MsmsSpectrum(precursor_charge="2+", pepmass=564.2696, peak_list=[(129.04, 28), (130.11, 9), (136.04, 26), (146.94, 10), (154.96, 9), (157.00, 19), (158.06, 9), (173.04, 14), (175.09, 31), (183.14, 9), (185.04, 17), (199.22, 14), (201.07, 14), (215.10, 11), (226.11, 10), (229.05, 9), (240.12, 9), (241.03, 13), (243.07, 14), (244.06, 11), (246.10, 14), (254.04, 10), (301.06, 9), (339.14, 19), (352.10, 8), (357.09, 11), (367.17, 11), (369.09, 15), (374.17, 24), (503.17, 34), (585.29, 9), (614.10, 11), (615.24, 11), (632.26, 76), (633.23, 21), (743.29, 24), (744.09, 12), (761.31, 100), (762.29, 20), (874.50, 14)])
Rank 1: [Ammonia-loss]-QAALEEEQAR, 0.99
Chemical formula: C46H74N14O19; Monoisotopic mass: 1126.5255 Da; Precursor mass error: -0.7 ppm; Share of listed intensity explained: 65%; Bond coverage: 8 of 9; Source protein: Phosphatidylinositol-binding clathrin assembly protein (Picalm, O55012); Location: 325-334; Stretches of unproven order: Q1-A2
Fragment assignments: 761.31 -> y6+, 632.26 -> y5+, 503.17 -> y4+, 175.09 -> y1+, 743.29 -> y6-H2O+, 374.17 -> y3+, 633.23 -> y5+ iso1, 762.29 -> y6+ iso1, 339.14 -> a4+, 157.00 -> y1-H2O+, 874.50 -> y7+, 246.10 -> y2+, 744.09 -> y6-H2O+ iso1, 615.24 -> y5-NH3+, 367.17 -> b4+, 254.04 -> b3+, 226.11 -> a3+, 154.96 -> a2+, 183.14 -> b2+, 229.05 -> y2-NH3+

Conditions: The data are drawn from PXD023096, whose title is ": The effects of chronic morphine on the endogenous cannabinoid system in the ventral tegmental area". In terms of species, the sample is from Rattus norvegicus. The sample: strain: Sprague Dawley; material: ventral tegmental area tissue; extract: RIPA lysate, SDS-PAGE in-gel trypsin digest. Which instrument? Orbitrap Fusion Lumos. Fragments were measured at unit resolution, so match them within 0.5 m/z.